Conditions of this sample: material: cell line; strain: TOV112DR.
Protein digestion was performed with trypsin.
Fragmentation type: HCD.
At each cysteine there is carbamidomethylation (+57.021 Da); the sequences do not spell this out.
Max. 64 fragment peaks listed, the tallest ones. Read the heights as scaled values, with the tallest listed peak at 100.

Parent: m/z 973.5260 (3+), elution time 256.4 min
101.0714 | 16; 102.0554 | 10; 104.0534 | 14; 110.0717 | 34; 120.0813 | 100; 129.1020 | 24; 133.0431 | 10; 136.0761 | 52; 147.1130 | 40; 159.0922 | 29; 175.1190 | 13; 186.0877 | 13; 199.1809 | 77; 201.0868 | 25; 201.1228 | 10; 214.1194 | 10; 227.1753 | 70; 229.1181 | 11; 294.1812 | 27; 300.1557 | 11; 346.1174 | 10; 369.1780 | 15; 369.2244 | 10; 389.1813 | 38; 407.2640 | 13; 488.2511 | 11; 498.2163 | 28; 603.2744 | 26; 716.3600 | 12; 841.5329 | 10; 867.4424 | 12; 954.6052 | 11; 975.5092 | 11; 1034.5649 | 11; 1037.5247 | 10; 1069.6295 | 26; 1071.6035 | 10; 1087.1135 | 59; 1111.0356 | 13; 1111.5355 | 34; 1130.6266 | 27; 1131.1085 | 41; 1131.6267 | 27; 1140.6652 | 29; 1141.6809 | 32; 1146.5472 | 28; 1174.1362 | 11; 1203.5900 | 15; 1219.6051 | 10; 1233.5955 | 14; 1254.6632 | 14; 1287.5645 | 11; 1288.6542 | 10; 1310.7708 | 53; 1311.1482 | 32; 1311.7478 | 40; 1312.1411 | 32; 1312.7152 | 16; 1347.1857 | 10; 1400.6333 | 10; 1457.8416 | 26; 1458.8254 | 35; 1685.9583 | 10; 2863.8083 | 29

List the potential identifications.
ILANCSSPYQVDLFGIADLAHLLLFK
Probability: 99%

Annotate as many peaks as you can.
120.0813 (imm F) | 199.1809 (a2) | 227.1753 (b2) | 1087.1135 (y19++) | 1310.7708 (y12) | 136.0761 (imm Y) | 147.1130 (y1) | 389.1813 (PYQ internal) | 110.0717 (imm H) | 1140.6652 (y10) | 294.1812 (y2) | 1130.6266 (y20++) | 603.2744 (PYQVD internal) | 1457.8416 (y13) | 1069.6295 (y9) | 129.1020 (y1-H2O) | 101.0714 (imm Q) | 1233.5955 (b11) | 186.0877 (AN internal) | 407.2640 (y3) | 716.3600 (PYQVDL internal) | 229.1181 (DL internal) | 1174.1362 (y21++) | 954.6052 (y8) | 488.2511 (PYQV internal) | 300.1557 (IAD internal) | 133.0431 (imm C(cam)) | 346.1174 (ANC internal) | 201.1228 (DL-CO internal) | 1685.9583 (y15) | 841.5329 (y7)

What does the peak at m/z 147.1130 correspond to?
m/z 147.1130 is due to y1, that is, the last residue (K), charge 1+.

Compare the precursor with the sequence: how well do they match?
Since the calculated m/z is 973.5210, the error works out to +5.1 ppm.

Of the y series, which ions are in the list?
y1, y2, y3, y7, y8, y9, y10, y12, y13, y15, y19, y20 and y21.

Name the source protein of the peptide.
Mitotic checkpoint serine/threonine-protein kinase BUB1 beta (BUB1B, O60566), residues 941 to 966.